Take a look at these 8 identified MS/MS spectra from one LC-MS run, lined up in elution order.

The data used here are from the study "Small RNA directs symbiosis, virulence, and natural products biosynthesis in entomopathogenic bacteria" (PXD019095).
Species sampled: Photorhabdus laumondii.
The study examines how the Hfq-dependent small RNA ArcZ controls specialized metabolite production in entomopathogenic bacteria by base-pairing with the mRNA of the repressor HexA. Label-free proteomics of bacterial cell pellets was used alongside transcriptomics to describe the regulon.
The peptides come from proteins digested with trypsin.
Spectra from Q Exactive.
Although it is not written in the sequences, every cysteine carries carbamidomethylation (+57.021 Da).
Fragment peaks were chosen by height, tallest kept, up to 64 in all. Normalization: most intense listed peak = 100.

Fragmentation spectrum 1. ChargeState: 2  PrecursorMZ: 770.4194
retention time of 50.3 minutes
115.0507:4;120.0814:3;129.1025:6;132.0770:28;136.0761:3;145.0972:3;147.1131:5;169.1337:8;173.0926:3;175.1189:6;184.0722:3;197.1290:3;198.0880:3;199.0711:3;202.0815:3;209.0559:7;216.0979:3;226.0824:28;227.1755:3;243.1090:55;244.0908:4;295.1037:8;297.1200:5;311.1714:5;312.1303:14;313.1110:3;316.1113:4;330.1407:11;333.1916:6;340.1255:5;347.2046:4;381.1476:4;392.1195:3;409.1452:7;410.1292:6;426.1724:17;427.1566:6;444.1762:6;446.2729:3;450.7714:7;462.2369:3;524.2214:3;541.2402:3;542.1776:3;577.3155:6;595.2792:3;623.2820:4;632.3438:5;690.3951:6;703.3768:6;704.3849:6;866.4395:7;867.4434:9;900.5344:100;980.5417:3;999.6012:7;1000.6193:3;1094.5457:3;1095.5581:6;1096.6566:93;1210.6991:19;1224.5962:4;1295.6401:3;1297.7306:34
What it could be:
1. NQSNPVPIIMVTAR [high, 99%]
Mods: none; Molecular formula: C66H114N20O20S; Calculated mass: 1538.8239 Da; Mass error: +0.2 ppm; Share of listed intensity explained: 72%; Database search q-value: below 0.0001; Protein: DNA-binding dual transcriptional regulator OmpR (ompR, A0A6L9JPL0); Measured neutral mass: 1538.824 Da
Explained peaks: TA-CO internal = 145.0972; PV-CO internal = 169.1337; TA internal = 173.0926; y(1) = 175.1189; SN-H2O internal = 184.0722; PV internal = 197.1290; QS-H2O internal = 198.0880; SN internal = 202.0815; QS internal = 216.0979; b(2)-NH3 = 226.0824; II internal = 227.1755; b(2) = 243.1090; NPV internal = 311.1714; b(3)-H2O = 312.1303; b(3)-NH3 = 313.1110; b(3) = 330.1407; y(3) = 347.2046; b(4)-H2O = 426.1724; b(4)-NH3 = 427.1566; y(4) = 446.2729; y(8)^2 = 450.7714; b(5) = 541.2402; y(5) = 577.3155; b(6)-NH3 = 623.2820; y(6) = 690.3951; y(8) = 900.5344; y(9) = 999.6012; y(9) 13C = 1000.6193; y(10) = 1096.6566; y(11) = 1210.6991; y(12) = 1297.7306
Likely co-fragmented peptide: ENAEDIYAGIEWK/2 at m/z 769.36, with y(1) = 147.1131; b(2) = 244.0908; y(2) = 333.1916; b(4) = 444.1762; y(3) = 462.2369; y(5) = 632.3438; y(6) = 703.3768; y(7) = 866.4395; y(9) = 1094.5457

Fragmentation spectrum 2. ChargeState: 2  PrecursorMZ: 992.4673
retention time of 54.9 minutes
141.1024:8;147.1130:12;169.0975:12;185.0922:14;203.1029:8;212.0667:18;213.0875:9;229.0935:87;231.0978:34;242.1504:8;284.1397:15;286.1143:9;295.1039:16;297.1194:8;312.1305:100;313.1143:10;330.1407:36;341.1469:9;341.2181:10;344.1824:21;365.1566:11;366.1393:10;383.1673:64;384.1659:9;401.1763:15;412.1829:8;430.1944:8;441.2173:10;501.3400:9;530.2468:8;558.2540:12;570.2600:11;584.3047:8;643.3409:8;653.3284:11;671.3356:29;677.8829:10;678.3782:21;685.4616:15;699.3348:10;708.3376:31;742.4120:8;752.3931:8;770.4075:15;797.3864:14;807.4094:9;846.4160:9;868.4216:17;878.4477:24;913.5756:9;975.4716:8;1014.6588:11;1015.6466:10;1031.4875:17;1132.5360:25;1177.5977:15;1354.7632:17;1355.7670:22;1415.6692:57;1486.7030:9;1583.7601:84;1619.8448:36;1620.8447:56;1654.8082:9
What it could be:
1. NNTAPAPWTYANIEYMK [high, 99%]
Mods: none; Molecular formula: C90H130N22O27S; Calculated mass: 1982.9196 Da; Mass error: +0.2 ppm; Share of listed intensity explained: 55%; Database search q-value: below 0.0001; Protein: Leucine--tRNA ligase (leuS, Q7N755); Measured neutral mass: 1982.920 Da
Explained peaks: AP-CO internal = 141.1024; y(1) = 147.1130; AP internal = 169.0975; b(2)-NH3 = 212.0667; b(2) = 229.0935; PW internal = 284.1397; b(3)-H2O = 312.1305; b(3)-NH3 = 313.1143; b(3) = 330.1407; b(4)-H2O = 383.1673; b(4)-H2O 13C = 384.1659; b(4) = 401.1763; y(3) = 441.2173; y(9)-NH3^2 = 558.2540; y(4) = 570.2600; y(11)-H2O^2 = 699.3348; y(11)^2 = 708.3376; y(6) = 797.3864; y(7) = 868.4216; y(8) = 1031.4875; y(9) = 1132.5360; y(11) = 1415.6692; y(12) = 1486.7030; y(13) = 1583.7601; y(14) = 1654.8082

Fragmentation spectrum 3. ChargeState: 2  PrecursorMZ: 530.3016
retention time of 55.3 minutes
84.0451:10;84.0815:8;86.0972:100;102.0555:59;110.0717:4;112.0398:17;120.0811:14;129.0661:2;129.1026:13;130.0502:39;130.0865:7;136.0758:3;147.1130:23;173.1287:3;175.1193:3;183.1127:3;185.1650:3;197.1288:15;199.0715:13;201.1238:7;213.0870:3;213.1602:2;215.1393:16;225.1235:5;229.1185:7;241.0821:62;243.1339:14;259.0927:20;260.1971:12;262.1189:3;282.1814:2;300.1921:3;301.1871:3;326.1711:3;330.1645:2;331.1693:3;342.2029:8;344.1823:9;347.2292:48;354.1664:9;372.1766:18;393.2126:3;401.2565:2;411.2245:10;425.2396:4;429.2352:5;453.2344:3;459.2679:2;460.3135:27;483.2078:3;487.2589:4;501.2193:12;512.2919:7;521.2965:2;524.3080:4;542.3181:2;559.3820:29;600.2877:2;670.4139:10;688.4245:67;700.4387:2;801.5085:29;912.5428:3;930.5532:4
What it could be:
1. (ac)-SEIEVISLK [high, 99%]
Mods: acetylation on the N-terminus; Molecular formula: C47H82N10O17; Calculated mass: 1058.5859 Da; Mass error: +2.6 ppm; Share of listed intensity explained: 85%; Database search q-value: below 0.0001; Protein: Insecticidal crystal-related protein (icrp, A6XB69); Measured neutral mass: 1058.589 Da
Explained peaks: E-H2O immonium = 84.0451; K-NH3 immonium = 84.0815; L/I immonium = 86.0972; a(1) = 102.0555; y(1)-H2O = 129.1026; b(1) = 130.0502; y(1)-NH3 = 130.0865; y(1) = 147.1130; IS-CO internal = 173.1287; IS-H2O internal = 183.1127; VI-CO internal = 185.1650; IS internal = 201.1238; VI internal = 213.1602; EI-CO internal = 215.1393; EI-H2O internal = 225.1235; EV internal = 229.1185; b(2)-H2O = 241.0821; EI internal = 243.1339; b(2) = 259.0927; y(2) = 260.1971; VIS-H2O internal = 282.1814; VIS internal = 300.1921; IEV internal = 342.2029; a(3) = 344.1823; y(3) = 347.2292; b(3)-H2O = 354.1664; b(3) = 372.1766; y(7)^2 = 401.2565; EVIS internal = 429.2352; y(4) = 460.3135; b(4)-H2O = 483.2078; b(4) = 501.2193; precursor-H2O^2 = 521.2965; y(5) = 559.3820; b(5) = 600.2877; y(6)-H2O = 670.4139; y(6) = 688.4245; y(7) = 801.5085; y(8)-H2O = 912.5428; y(8) = 930.5532

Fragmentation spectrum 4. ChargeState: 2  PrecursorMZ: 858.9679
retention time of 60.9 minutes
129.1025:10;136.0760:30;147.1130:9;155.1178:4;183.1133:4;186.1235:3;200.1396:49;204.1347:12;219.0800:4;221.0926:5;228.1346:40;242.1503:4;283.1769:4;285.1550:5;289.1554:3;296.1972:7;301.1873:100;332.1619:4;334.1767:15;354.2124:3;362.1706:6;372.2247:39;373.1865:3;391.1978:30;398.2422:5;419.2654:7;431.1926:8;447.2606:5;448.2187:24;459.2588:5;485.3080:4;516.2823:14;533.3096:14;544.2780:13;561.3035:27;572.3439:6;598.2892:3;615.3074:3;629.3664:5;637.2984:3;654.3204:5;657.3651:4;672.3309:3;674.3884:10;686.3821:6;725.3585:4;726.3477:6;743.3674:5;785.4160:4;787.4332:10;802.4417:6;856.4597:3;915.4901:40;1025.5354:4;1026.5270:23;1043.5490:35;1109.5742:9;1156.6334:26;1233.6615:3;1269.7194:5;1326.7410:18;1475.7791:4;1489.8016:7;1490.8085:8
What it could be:
1. NLYGLIQGATNSIAPGK [high, 99%]
Mods: none; Molecular formula: C76H125N21O24; Calculated mass: 1715.9206 Da; Mass error: +0.4 ppm; Share of listed intensity explained: 84%; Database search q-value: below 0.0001; Protein: Glutathione hydrolase proenzyme (ggt, A0A6L9JMZ4); Measured neutral mass: 1715.921 Da
Explained peaks: y(1)-H2O = 129.1025; Y immonium = 136.0760; y(1) = 147.1130; y(2)-H2O = 186.1235; a(2) = 200.1396; y(2) = 204.1347; YG internal = 221.0926; b(2) = 228.1346; IQ internal = 242.1503; y(3)-H2O = 283.1769; y(3) = 301.1873; LYG internal = 334.1767; y(4)-H2O = 354.2124; y(4) = 372.2247; b(3)-H2O = 373.1865; b(3) = 391.1978; b(4)-NH3 = 431.1926; LYGL internal = 447.2606; b(4) = 448.2187; y(5) = 485.3080; a(5) = 533.3096; b(5)-NH3 = 544.2780; b(5) = 561.3035; y(6) = 572.3439; b(6)-NH3 = 657.3651; b(6) = 674.3884; y(7) = 686.3821; b(7)-NH3 = 785.4160; y(8) = 787.4332; b(7) = 802.4417; y(10) = 915.4901; y(11)-H2O = 1025.5354; y(11)-NH3 = 1026.5270; y(11) = 1043.5490; y(12) = 1156.6334; y(13) = 1269.7194; y(14) = 1326.7410; y(15) = 1489.8016; y(15) 13C = 1490.8085

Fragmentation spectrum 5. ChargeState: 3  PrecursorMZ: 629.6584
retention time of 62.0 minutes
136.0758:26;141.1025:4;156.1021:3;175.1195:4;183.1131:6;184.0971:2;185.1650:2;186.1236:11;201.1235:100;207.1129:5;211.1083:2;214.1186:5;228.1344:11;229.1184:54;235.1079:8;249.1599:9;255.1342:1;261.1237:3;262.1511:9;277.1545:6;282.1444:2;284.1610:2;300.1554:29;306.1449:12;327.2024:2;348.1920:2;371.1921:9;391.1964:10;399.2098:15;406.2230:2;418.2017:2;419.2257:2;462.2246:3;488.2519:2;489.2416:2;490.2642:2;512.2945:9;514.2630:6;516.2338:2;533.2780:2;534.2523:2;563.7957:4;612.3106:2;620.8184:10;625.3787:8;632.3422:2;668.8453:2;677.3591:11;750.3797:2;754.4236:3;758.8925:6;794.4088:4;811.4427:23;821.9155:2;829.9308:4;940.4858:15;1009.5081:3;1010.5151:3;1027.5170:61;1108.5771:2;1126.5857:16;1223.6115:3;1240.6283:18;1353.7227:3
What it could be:
1. DLAAYLNVSEGELLHSR [high, 99%]
Mods: none; Molecular formula: C82H131N23O28; Calculated mass: 1885.9534 Da; Mass error: -0.0 ppm; Share of listed intensity explained: 94%; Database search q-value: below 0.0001; Protein: Hemin-degrading factor (GPY51_01925, A0A6L9JJ53); Measured neutral mass: 1885.953 Da
Explained peaks: Y immonium = 136.0758; y(1) = 175.1195; NV-CO internal = 186.1236; a(2) = 201.1235; AY-CO internal = 207.1129; b(2)-H2O = 211.1083; NV internal = 214.1186; LN internal = 228.1344; b(2) = 229.1184; AY internal = 235.1079; YL-CO internal = 249.1599; y(2) = 262.1511; YL internal = 277.1545; b(3)-H2O = 282.1444; b(3) = 300.1554; AAY internal = 306.1449; LNV internal = 327.2024; AYL internal = 348.1920; b(4) = 371.1921; YLN internal = 391.1964; y(3) = 399.2098; y(7)^2 = 406.2230; LAAY internal = 419.2257; YLNV internal = 490.2642; y(4) = 512.2945; y(9)^2 = 514.2630; b(5) = 534.2523; y(10)^2 = 563.7957; y(11)-NH3^2 = 612.3106; y(11)^2 = 620.8184; y(5) = 625.3787; y(12)-NH3^2 = 668.8453; y(12)^2 = 677.3591; y(13)-NH3^2 = 750.3797; y(6) = 754.4236; y(13)^2 = 758.8925; y(14)^2 = 794.4088; y(7) = 811.4427; y(15)^2 = 829.9308; y(8) = 940.4858; y(9)-H2O = 1009.5081; y(9)-H2O 13C = 1010.5151; y(9) = 1027.5170; y(10)-H2O = 1108.5771; y(10) = 1126.5857; y(11)-NH3 = 1223.6115; y(11) = 1240.6283; y(12) = 1353.7227

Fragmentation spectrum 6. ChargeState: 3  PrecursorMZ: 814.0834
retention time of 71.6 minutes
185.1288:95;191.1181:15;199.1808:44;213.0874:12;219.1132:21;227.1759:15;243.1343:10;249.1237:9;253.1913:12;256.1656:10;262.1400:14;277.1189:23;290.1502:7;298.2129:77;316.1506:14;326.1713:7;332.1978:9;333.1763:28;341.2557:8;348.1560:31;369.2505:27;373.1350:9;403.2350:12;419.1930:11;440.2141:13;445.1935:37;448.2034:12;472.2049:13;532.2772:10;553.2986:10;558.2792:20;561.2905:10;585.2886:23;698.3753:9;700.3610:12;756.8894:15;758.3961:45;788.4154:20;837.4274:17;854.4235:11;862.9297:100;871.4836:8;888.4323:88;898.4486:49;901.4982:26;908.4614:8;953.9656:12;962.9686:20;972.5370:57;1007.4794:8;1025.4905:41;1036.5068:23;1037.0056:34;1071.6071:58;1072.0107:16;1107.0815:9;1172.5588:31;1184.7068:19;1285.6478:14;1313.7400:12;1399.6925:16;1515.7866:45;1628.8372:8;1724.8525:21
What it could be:
1. ALLAFEAPDLNLFHPTELDADK [high, 99%]
Mods: none; Molecular formula: C112H170N26O35; Calculated mass: 2439.2322 Da; Mass error: -1.6 ppm; Share of listed intensity explained: 66%; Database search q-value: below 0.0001; Protein: Metalloprotease PmbA (pmbA, A0A6L9JWN0); Measured neutral mass: 2439.228 Da
Explained peaks: b(2) = 185.1288; AF-CO internal = 191.1181; LL-CO internal = 199.1808; PD internal = 213.0874; AF internal = 219.1132; LL internal = 227.1759; EL internal = 243.1343; FE-CO internal = 249.1237; y(2) = 262.1400; FE internal = 277.1189; b(3) = 298.2129; y(3)-NH3 = 316.1506; PDL internal = 326.1713; LAF internal = 332.1978; y(3) = 333.1763; a(4) = 341.2557; AFE internal = 348.1560; b(4) = 369.2505; AFEA internal = 419.1930; PDLN internal = 440.2141; y(4) = 448.2034; PDLNL internal = 553.2986; y(5) = 561.2905; PDLNLF internal = 700.3610; y(13)^2 = 756.8894; y(15)-NH3^2 = 854.4235; y(15)^2 = 862.9297; y(8) = 888.4323; y(16)^2 = 898.4486; y(17)-H2O^2 = 953.9656; y(17)^2 = 962.9686; y(9)-H2O = 1007.4794; y(9) = 1025.4905; y(18)^2 = 1036.5068; y(18)^2 13C = 1037.0056; y(10) = 1172.5588; y(11) = 1285.6478; y(12) = 1399.6925; y(15) = 1724.8525

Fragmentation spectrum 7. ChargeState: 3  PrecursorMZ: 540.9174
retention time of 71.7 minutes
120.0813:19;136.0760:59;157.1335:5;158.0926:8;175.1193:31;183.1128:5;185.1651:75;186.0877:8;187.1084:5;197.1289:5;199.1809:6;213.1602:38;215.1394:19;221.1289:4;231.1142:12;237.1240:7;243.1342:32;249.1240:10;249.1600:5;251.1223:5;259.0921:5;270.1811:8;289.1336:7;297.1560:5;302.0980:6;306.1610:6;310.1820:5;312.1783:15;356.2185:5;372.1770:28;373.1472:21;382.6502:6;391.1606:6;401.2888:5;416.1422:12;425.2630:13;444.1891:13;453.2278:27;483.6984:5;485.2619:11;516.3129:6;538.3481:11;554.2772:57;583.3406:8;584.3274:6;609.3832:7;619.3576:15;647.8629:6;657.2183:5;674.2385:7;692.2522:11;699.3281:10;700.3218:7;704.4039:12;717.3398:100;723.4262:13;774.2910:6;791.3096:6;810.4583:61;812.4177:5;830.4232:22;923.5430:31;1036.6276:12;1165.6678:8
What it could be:
1. EFNADDVIYTFMR [high, 99%]
Mods: none; Molecular formula: C73H105N17O23S; Calculated mass: 1619.7290 Da; Mass error: +0.8 ppm; Share of listed intensity explained: 46%; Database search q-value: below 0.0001; Protein: ABC transporter substrate-binding protein (GPY51_08030, A0A6L9JHH2); Measured neutral mass: 1619.730 Da
Explained peaks: F immonium = 120.0813; Y immonium = 136.0760; y(1)-NH3 = 158.0926; y(1) = 175.1193; NA internal = 186.0877; a(2) = 249.1240; y(2)-NH3 = 289.1336; ADD internal = 302.0980; y(2) = 306.1610; b(3)-H2O = 373.1472; b(3) = 391.1606; NADD internal = 416.1422; b(4)-H2O = 444.1891; y(3) = 453.2278; y(4) = 554.2772; b(6)-H2O = 674.2385; b(6) = 692.2522; y(5)-H2O = 699.3281; y(5)-H2O 13C = 700.3218; y(5) = 717.3398; b(7)-NH3 = 774.2910; y(6)-H2O = 812.4177; y(6) = 830.4232
Likely co-fragmented peptide: IVLEELISNALIHR/3 at m/z 540.65, with b(2) = 213.1602; y(2) = 312.1783; y(3) = 425.2630; y(4) = 538.3481; b(5) = 584.3274; y(5) = 609.3832; y(6) = 723.4262; y(7) = 810.4583; y(8) = 923.5430; y(9) = 1036.6276; y(10) = 1165.6678

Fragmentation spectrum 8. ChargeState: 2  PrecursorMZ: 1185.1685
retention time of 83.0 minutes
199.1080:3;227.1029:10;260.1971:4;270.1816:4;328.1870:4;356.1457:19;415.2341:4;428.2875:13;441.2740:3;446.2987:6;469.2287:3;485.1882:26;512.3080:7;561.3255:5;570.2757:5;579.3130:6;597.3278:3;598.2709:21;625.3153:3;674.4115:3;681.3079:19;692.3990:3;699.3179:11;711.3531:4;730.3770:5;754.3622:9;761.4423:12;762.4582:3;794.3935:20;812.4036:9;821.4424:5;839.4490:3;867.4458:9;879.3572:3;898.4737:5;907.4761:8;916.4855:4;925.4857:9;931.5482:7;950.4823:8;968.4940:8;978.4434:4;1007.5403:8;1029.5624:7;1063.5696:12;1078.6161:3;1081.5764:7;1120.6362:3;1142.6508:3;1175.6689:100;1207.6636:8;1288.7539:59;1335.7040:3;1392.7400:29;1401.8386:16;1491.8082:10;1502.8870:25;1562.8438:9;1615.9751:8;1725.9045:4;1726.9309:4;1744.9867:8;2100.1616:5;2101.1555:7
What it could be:
1. GVLPEEELTILPFGISIDSVIK [high, 99%]
Mods: none; Molecular formula: C110H181N23O34; Calculated mass: 2368.3141 Da; Mass error: +3.5 ppm; Share of listed intensity explained: 66%; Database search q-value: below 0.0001; Protein: Ribosomal RNA small subunit methyltransferase G (rsmG, Q7NA87); Measured neutral mass: 2368.322 Da
Explained peaks: PE-CO internal = 199.1080; PE internal = 227.1029; y(2) = 260.1971; b(3) = 270.1816; PEE internal = 356.1457; LPFG internal = 415.2341; y(4)-H2O = 428.2875; y(4) = 446.2987; LPEE internal = 469.2287; PEEE internal = 485.1882; y(5) = 561.3255; a(6) = 597.3278; PEEEL internal = 598.2709; b(6) = 625.3153; y(6) = 674.4115; PEEELT internal = 699.3179; b(7) = 754.3622; y(7) = 761.4423; y(7) 13C = 762.4582; a(8) = 839.4490; b(8) = 867.4458; y(9) = 931.5482; b(9)-H2O = 950.4823; b(9) = 968.4940; b(10)-H2O = 1063.5696; y(10) = 1078.6161; b(10) = 1081.5764; y(11) = 1175.6689; y(12) = 1288.7539; y(13) = 1401.8386; y(14) = 1502.8870; y(15) = 1615.9751; y(19) = 2100.1616; y(19) 13C = 2101.1555
Likely co-fragmented peptide: LSEGEEYAVGQSISVEIFADVK/2 at m/z 1185.60, with y(5) = 579.3130; y(6) = 692.3990; y(7) = 821.4424; b(9) = 978.4434; y(9) = 1007.5403; y(10) = 1120.6362; y(11) = 1207.6636; y(12) = 1335.7040; y(13) = 1392.7400; y(14) = 1491.8082; y(15) = 1562.8438; y(16) = 1725.9045